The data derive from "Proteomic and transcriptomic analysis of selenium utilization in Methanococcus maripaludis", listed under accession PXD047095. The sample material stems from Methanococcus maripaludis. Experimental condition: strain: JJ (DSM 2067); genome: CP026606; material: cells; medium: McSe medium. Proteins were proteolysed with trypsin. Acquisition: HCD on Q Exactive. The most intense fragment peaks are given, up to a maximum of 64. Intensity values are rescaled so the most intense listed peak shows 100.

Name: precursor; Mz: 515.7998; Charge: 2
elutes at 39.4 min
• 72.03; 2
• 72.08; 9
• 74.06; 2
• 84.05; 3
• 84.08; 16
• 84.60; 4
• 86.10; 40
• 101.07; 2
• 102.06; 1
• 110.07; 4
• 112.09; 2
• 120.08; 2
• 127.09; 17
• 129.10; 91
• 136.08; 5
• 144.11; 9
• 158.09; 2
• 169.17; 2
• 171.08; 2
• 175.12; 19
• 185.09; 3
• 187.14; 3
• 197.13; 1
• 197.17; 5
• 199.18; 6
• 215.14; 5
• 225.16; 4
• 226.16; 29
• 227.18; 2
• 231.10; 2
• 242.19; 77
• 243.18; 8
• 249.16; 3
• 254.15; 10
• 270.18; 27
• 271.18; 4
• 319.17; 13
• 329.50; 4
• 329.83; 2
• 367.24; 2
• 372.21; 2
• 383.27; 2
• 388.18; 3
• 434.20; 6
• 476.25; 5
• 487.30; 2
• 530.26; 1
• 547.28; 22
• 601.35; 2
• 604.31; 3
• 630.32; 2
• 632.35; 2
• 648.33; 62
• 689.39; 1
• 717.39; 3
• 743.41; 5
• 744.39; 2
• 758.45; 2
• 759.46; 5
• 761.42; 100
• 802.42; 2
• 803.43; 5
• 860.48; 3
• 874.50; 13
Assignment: [Carbamidomethyl]-VLITAATER
Confidence in the match: 80%
Peak labels: 72.08 imm(V) | 74.06 imm(T) | 84.05 imm(E-H2O) | 86.10 imm(L/I) | 102.06 imm(E) | 112.09 imm(R-NH3) | 129.10 a1 | 158.09 y1-NH3 | 175.12 y1 | 187.14 internal IT-CO | 197.13 internal IT-H2O | 199.18 internal LI-CO | 215.14 internal IT | 227.18 internal LI | 231.10 internal TE | 242.19 a2 | 270.18 b2 | 372.21 y7-H2O^2 | 383.27 b3 | 388.18 y3-NH3 | 476.25 y4 | 530.26 y5-NH3 | 547.28 y5 | 630.32 y6-H2O | 648.33 y6 | 743.41 y7-H2O | 744.39 y7-NH3 | 761.42 y7 | 874.50 y8